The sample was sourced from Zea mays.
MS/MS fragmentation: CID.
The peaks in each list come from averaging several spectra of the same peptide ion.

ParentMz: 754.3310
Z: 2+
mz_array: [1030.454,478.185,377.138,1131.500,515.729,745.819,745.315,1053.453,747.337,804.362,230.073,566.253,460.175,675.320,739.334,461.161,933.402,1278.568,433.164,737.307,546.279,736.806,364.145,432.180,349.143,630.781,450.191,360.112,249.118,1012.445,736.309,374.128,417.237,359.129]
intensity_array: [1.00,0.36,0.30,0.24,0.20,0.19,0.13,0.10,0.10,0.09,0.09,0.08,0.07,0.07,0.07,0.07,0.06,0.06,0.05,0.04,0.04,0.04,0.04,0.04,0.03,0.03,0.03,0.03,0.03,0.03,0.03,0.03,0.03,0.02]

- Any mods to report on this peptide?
  Nope.

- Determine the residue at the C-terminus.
  Arginine (R).

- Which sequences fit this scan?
  NDFTPEEEEEIR (near certain, 99%)

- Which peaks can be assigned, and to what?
  y3	417.24
y4	546.28
y5	675.32
y6	804.36
y7	933.40
y8	1030.45
y8++	515.73
y9	1131.50
y9++	566.25
y10	1278.57
b2	230.07
b3	377.14
b4	478.19
y8-H2O	1012.45
y10-H2O++	630.78
b3-H2O	359.13
b3-NH3	360.11
b4-H2O	460.18
b4-NH3	461.16
a3	349.14
a4	450.19
prec-H2O++	745.32
int(FT)	249.12
int(DFT)	364.15
prec-H2O++ iso1	745.82

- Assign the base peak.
  The ion y8 gives the peak at m/z 1030.454; it corresponds to the last 8 residues (PEEEEEIR), charge 1+.

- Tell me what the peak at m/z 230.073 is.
  The peak at m/z 230.073 is assigned to b2, which represents the first 2 residues (ND), charge 1+.

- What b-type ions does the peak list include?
  b2, b3 and b4.

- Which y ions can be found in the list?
  y3, y4, y5, y6, y7, y8, y9 and y10.